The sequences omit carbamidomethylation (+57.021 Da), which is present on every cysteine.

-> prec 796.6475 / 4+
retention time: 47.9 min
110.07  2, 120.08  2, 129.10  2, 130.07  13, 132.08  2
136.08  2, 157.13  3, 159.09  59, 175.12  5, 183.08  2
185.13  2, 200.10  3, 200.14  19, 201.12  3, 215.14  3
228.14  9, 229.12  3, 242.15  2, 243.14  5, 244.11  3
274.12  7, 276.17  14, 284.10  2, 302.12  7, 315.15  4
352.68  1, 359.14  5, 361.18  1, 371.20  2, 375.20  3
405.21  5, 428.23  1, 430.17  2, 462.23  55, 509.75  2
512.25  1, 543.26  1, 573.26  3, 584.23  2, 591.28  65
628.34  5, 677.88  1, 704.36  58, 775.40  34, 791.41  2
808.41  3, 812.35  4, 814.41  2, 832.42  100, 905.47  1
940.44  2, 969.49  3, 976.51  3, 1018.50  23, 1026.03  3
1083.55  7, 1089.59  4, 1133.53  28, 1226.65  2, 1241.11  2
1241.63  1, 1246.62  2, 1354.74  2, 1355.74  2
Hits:
1. NLFNRYPALHKPENQDIDWGALEGETR (confidence 99%)
Mass error: +2.4 ppm | Matched intensity: 93% | Bonds covered: 19 of 26 | Species: Homo sapiens | Observed mass: 3182.561 Da | Stretches of unproven order: N1-L2, N4-Y6, P12-D16
Interpreted peaks:
110.07  2 = H immonium, 120.08  2 = F immonium, 129.10  2 = unknown, 130.07  13 = unknown, 132.08  2 = unknown
136.08  2 = Y immonium, 157.13  3 = int. AL-CO, 159.09  59 = W immonium, 175.12  5 = y1+, 183.08  2 = unknown
185.13  2 = int. AL, 200.10  3 = unknown, 200.14  19 = a2+, 201.12  3 = int. DI-CO, 215.14  3 = int. LE-CO
228.14  9 = b2+, 229.12  3 = int. DI, 242.15  2 = int. GAL, 243.14  5 = int. LE, 244.11  3 = int. WG
274.12  7 = int. DW-CO, 276.17  14 = y2+, 284.10  2 = unknown, 302.12  7 = int. DW, 315.15  4 = int. WGA
352.68  1 = y6++, 359.14  5 = int. DWG, 361.18  1 = unknown, 371.20  2 = int. GALE, 375.20  3 = b3+
405.21  5 = y3+, 428.23  1 = int. WGAL, 430.17  2 = int. DWGA, 462.23  55 = y4+, 509.75  2 = y9++
512.25  1 = unknown, 543.26  1 = unknown, 573.26  3 = y5-H2O+, 584.23  2 = int. PENQD, 591.28  65 = y5+
628.34  5 = unknown, 677.88  1 = b11++, 704.36  58 = y6+, 775.40  34 = y7+, 791.41  2 = unknown
808.41  3 = b6+, 812.35  4 = unknown, 814.41  2 = y8-H2O+, 832.42  100 = y8+, 905.47  1 = b7+
940.44  2 = unknown, 969.49  3 = b16++, 976.51  3 = b8+, 1018.50  23 = y9+, 1026.03  3 = b17++
1083.55  7 = b18++, 1089.59  4 = b9+, 1133.53  28 = y10+, 1226.65  2 = b10+, 1241.11  2 = unknown
1241.63  1 = unknown, 1246.62  2 = y11+, 1354.74  2 = b11+, 1355.74  2 = b11+ iso1

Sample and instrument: Sample species: Homo sapiens. Sample details: clinical group: histologically normal; time: adult; material: B cells; extract: basic reversed-phase peptide fractionation; method: basic reversed-phase fractionation, LTQ Orbitrap Velos; fraction: 21. The experiment used HCD for fragmentation.